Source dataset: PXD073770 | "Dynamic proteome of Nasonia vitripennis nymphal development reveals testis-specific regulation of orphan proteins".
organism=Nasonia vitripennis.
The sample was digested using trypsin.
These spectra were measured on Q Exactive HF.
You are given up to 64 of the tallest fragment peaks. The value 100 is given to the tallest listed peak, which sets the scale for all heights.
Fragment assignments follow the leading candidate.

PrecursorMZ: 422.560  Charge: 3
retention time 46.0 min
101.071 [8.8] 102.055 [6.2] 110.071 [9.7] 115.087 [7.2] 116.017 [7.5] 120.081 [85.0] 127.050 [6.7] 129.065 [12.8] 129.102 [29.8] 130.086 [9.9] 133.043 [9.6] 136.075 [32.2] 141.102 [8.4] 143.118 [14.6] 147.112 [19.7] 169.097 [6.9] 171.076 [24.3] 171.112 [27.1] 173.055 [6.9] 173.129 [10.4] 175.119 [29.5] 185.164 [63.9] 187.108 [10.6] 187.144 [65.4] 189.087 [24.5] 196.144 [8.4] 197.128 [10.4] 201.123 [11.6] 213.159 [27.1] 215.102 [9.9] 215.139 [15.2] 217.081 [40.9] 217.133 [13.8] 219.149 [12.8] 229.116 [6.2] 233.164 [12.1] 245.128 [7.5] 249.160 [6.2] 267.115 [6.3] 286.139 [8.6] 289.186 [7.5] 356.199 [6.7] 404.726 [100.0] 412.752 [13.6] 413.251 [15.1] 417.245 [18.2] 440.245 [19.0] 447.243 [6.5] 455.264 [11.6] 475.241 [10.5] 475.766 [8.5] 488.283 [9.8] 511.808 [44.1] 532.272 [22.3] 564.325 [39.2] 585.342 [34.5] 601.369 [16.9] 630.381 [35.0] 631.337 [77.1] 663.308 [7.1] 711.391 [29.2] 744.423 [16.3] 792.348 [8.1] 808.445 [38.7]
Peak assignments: 175.119: y1; 564.325: y5; 711.391: y6; 356.199: y6++; 808.445: y7; 404.726: y7++; 440.245: y8++; 475.766: y9++; 217.081: b2; 217.133: y3-NH3++; 189.087: a2; 286.139: DVA internal; 120.081: imm. F
Assignment: TDVAAPFGGFKR
Match probability: 99%
Formula: C58H88N16O16
Calculated mass: 1264.6564 Da
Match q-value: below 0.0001
From protein: 10-formyltetrahydrofolate dehydrogenase (100119020, A0A7M7G7T3)
Residues: 866-877
Observed mass: 1264.658 Da
Stretches of unproven order: T1-D2, G8-K11